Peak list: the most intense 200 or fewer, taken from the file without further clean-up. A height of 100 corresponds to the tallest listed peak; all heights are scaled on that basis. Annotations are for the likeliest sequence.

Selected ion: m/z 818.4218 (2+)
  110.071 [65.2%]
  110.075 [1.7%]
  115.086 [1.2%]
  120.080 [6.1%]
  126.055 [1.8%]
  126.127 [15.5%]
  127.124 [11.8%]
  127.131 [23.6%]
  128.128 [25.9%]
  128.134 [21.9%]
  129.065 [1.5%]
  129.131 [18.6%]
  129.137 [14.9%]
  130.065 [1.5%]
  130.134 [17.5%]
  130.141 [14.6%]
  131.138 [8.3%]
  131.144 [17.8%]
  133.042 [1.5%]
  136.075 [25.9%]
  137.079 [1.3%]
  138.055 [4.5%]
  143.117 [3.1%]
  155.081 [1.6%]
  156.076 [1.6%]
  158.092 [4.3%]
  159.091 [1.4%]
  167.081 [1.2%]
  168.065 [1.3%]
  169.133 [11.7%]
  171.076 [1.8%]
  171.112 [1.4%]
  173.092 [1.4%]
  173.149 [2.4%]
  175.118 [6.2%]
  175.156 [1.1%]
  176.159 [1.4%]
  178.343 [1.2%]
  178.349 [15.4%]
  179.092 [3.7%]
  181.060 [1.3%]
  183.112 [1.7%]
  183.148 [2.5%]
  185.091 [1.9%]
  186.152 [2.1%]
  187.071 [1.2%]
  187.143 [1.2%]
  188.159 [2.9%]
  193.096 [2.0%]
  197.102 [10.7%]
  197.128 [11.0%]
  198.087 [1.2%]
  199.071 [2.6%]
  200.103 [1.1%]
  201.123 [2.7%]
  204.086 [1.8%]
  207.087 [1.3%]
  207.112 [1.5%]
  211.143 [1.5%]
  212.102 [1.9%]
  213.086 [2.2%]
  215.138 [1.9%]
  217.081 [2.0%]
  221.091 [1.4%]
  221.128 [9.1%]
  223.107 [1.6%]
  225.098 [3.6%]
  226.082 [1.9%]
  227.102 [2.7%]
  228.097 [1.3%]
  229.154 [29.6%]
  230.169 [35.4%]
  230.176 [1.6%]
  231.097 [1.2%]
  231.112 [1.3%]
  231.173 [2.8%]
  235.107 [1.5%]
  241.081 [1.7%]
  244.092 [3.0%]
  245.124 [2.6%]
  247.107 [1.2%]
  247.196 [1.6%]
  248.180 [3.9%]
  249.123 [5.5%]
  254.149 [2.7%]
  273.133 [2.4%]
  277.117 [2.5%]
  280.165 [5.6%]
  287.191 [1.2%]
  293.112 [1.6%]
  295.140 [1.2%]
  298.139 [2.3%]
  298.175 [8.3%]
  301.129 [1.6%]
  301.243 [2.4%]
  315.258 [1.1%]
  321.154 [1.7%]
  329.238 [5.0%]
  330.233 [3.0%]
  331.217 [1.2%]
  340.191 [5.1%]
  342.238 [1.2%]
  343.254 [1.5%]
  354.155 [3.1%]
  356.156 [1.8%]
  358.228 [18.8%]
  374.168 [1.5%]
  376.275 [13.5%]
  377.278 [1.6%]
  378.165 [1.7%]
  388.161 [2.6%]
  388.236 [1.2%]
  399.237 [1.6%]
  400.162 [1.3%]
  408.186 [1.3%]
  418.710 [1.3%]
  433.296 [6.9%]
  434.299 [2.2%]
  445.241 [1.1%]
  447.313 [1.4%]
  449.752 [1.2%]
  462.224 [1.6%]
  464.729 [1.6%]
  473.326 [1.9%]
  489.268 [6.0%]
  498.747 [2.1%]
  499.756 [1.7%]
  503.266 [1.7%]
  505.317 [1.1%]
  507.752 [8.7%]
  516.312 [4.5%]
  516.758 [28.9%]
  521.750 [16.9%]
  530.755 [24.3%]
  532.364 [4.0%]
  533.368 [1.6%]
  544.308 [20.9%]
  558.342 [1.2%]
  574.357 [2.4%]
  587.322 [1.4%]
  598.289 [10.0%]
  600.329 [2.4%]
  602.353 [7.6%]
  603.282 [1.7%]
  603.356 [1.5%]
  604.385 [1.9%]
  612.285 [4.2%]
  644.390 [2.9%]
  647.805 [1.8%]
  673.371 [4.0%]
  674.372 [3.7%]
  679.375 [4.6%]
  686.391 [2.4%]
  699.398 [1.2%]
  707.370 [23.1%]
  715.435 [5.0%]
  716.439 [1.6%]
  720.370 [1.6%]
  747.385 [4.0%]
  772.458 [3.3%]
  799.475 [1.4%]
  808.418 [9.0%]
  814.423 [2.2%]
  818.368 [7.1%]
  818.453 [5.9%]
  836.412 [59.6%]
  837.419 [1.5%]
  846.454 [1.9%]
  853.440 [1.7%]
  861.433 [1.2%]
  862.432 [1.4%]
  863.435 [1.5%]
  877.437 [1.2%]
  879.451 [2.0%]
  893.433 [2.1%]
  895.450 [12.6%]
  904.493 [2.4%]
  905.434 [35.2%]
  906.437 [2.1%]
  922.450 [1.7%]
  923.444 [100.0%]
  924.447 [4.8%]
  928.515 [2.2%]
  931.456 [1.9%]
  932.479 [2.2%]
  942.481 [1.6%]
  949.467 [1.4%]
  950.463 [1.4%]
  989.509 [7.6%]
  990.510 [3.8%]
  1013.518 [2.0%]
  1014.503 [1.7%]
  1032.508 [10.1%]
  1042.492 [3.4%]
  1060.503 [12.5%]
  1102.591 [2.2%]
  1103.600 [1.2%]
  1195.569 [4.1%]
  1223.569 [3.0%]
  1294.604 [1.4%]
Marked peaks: 229.154 = y2; 342.238 = y3; 358.228 = b1; 544.308 = b2; 707.370 = b3; 836.412 = b4; 923.444 = b5; 1060.503 = b6; 530.755 = b6^2+; 1223.569 = b7; 612.285 = b7^2+; 1294.604 = b8; 647.805 = b8^2+; 211.143 = y2-H2O; 905.434 = b5-H2O; 1042.492 = b6-H2O; 521.750 = b6-H2O^2+; 603.282 = b7-H2O^2+; 330.233 = a1; 516.312 = a2; 679.375 = a3; 808.418 = a4; 895.450 = a5; 1032.508 = a6; 1195.569 = a7; 197.102 = internal SH-CO; 199.071 = internal ES-H2O; 207.087 = internal SH-H2O; 207.112 = internal YA-CO; 217.081 = internal ES; 225.098 = internal SH; 235.107 = internal YA; 273.133 = internal HY-CO; 293.112 = internal YE; 301.129 = internal HY; 388.161 = internal SHY; 445.241 = internal YALP; 110.071 = imm. H; 136.075 = imm. Y; 159.091 = imm. W; 230.169 = tag ion; 126.127 = reporter ion; 127.124 = reporter ion; 127.131 = reporter ion; 128.128 = reporter ion; 128.134 = reporter ion; 129.131 = reporter ion; 129.137 = reporter ion; 130.134 = reporter ion; 130.141 = reporter ion; 131.138 = reporter ion; 131.144 = reporter ion; 137.079 = imm. Y 13C; 837.419 = b4 13C; 906.437 = b5-H2O 13C; 924.447 = b5 13C
Best match: [TMT6plex]-QWYESHYALPL (confident)
Modified residues: a TMT 6/10/11-plex tag on the N-terminus
Calculated monoisotopic mass: 1634.8296 Da
Bonds covered: 9 of 10
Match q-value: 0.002
Termini: one end was not made by the enzyme
Order taken from the database: P10-L11

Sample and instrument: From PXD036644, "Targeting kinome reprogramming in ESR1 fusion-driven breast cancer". Organisms in this study: Homo sapiens and Mus musculus. Experimental condition: material: patient-derived xenograft tumor; clinical group: ER-positive breast cancer; fraction: 04. Proteolysis: trypsin. Fragment spectra were generated by HCD and measured on LTQ Orbitrap.